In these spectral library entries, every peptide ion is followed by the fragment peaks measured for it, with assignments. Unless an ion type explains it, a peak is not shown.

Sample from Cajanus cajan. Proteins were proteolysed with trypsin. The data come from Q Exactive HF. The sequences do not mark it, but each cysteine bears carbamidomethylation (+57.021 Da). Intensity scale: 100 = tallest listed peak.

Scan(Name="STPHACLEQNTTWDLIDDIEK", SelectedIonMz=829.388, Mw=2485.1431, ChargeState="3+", Mz=np.array([130.086, 147.113, 159.092, 171.076, 189.087, 199.181, 201.123, 216.098, 227.176, 229.119, 235.119, 240.098, 258.109, 258.146, 274.119, 276.155, 286.141, 302.114, 344.146, 389.240, 403.162, 415.197, 423.198, 504.266, 579.272, 611.268, 619.293, 654.268, 708.315, 732.381, 767.351, 812.840, 845.463, 896.394, 960.487, 1024.454, 1138.490, 1146.568, 1247.613]), intensity=np.array([12, 39, 66, 8, 9, 8, 19, 9, 11, 11, 43, 10, 8, 32, 11, 11, 9, 27, 23, 10, 12, 11, 9, 23, 8, 9, 63, 12, 33, 45, 22, 9, 52, 36, 100, 30, 12, 69, 34]), label=["y1-NH3", "y1", "immonium W", "b2-H2O", "b2", "int LI-CO", "int DL-CO", "int NT", "int LI", "int DL", "int PH", "int EQ-H2O", "int EQ", "a3", "int WD-CO", "y2", "b3", "int WD", "int IDD", "y3", "int CLE", "int WDL", "b4", "y4", "int PHACL", "b11-H2O(2+)", "y5", "b6", "int PHACLE", "y6", "b7", "b14-NH3(2+)", "y7", "b8", "y8", "b9", "b10", "y9", "y10"])
P(correct): 99%

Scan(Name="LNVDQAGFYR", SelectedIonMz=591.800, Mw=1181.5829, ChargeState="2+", Mz=np.array([136.076, 158.092, 175.119, 186.124, 200.140, 211.108, 214.119, 228.134, 244.092, 310.176, 321.156, 327.203, 338.182, 425.203, 485.250, 525.247, 542.272, 596.284, 613.309, 724.342, 741.368, 839.367, 856.395, 955.463, 1052.482, 1069.507]), intensity=np.array([18, 7, 25, 16, 10, 24, 6, 69, 8, 5, 11, 3, 8, 5, 6, 4, 35, 2, 48, 24, 85, 5, 100, 64, 5, 22]), label=["immonium Y", "y1-NH3", "y1", "int NV-CO", "a2", "b2-NH3", "int NV", "b2", "int DQ", "b3-NH3", "y2-NH3", "b3", "y2", "b4-NH3", "y3", "y4-NH3", "y4", "y5-NH3", "y5", "y6-NH3", "y6", "y7-NH3", "y7", "y8", "y9-NH3", "y9"])
P(correct): 99%

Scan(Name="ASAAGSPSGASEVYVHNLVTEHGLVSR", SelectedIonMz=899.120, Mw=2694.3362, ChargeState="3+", Mz=np.array([141.065, 159.077, 175.120, 185.092, 198.087, 212.103, 216.098, 224.103, 230.114, 242.114, 262.151, 273.156, 287.135, 301.150, 313.151, 329.147, 427.196, 529.224, 531.324, 668.383, 681.371, 797.427, 812.435, 970.002, 997.543, 1034.038, 1077.550, 1110.624, 1117.071, 1117.569, 1126.078, 1169.603, 1189.098, 1198.106, 1198.600, 1224.669, 1361.729, 1460.792, 1623.859, 1722.925]), intensity=np.array([8, 15, 9, 7, 7, 76, 10, 19, 31, 9, 18, 7, 12, 8, 24, 8, 16, 9, 27, 34, 10, 9, 9, 23, 56, 19, 32, 30, 8, 24, 100, 8, 9, 19, 35, 64, 93, 38, 50, 11]), label=["b2-H2O", "b2", "y1", "int SP", "int AGS-H2O", "b3-H2O", "int AGS", "int GSP-H2O", "b3", "int GSP", "y2", "a4", "int SAAG", "b4", "int AGSP", "int GSPS", "b6-H2O", "int PSGASE", "y5", "y6", "y12(2+)", "y7", "y14(2+)", "y17(2+)", "y9", "y19(2+)", "y20(2+)", "y10", "y21-H2O(2+)", "y21-NH3(2+)", "y21(2+)", "y22(2+)", "y23-H2O(2+)", "y23(2+)", "y23(2+) iso1", "y11", "y12", "y13", "y14", "y15"])
P(correct): 99%

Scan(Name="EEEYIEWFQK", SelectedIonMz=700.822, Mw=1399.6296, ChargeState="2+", Mz=np.array([130.086, 136.076, 147.113, 159.092, 215.139, 231.098, 241.082, 243.133, 249.160, 257.160, 258.145, 259.093, 265.118, 275.171, 276.134, 277.155, 288.135, 293.113, 298.119, 306.160, 316.130, 334.155, 370.124, 388.134, 406.198, 422.239, 429.211, 462.213, 533.186, 535.240, 591.294, 608.319, 719.351, 737.362, 850.447, 1013.511, 1142.549]), intensity=np.array([12, 100, 17, 15, 6, 37, 56, 16, 12, 18, 33, 21, 7, 21, 18, 8, 9, 15, 7, 6, 13, 10, 33, 10, 8, 37, 10, 8, 12, 5, 7, 42, 15, 49, 33, 20, 10]), label=["y1-NH3", "immonium Y", "y1", "immonium W", "int IE-CO", "a2", "b2-H2O", "int IE", "int YI-CO", "y2-H2O", "y2-NH3", "b2", "int EY-CO", "y2", "int FQ", "int YI", "int EW-CO", "int EY", "int EW-H2O", "int WF-CO", "int EW", "int WF", "b3-H2O", "b3", "int EYI", "y3", "int IEW", "int WFQ", "b4-H2O", "int EEYI", "y4-NH3", "y4", "y5-H2O", "y5", "y6", "y7", "y8"])
P(correct): 99%

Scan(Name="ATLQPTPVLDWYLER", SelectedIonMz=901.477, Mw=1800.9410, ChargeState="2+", Mz=np.array([145.097, 155.081, 159.092, 169.133, 171.113, 173.092, 175.119, 181.097, 187.144, 197.128, 199.108, 215.139, 226.119, 242.150, 268.165, 286.175, 304.161, 309.155, 327.166, 343.198, 396.224, 414.235, 417.246, 425.240, 580.310, 595.812, 623.340, 749.888, 766.388, 881.417, 994.499, 1093.568, 1173.596, 1190.620, 1291.662, 1370.709, 1388.719, 1499.754]), intensity=np.array([4, 6, 4, 8, 4, 6, 6, 2, 4, 6, 4, 4, 2, 19, 30, 3, 1, 1, 3, 3, 3, 3, 3, 4, 5, 7, 2, 5, 39, 11, 15, 4, 1, 33, 7, 6, 100, 6]), label=["a2", "b2-H2O", "immonium W", "int PV-CO", "int PT-CO", "b2", "y1", "int PT-H2O", "int TL-CO", "int PV", "int PT", "int TL", "int QP", "int LQ", "b3-H2O", "b3", "y2", "int QPT-H2O", "int QPT", "int TLQ", "b4-H2O", "b4", "y3", "int PVLD", "y4", "y9(2+)", "int PTPVLD", "y12-H2O(2+)", "y5", "y6", "y7", "y8", "y9-NH3", "y9", "y10", "y11-H2O", "y11", "y12-NH3"])
P(correct): 99%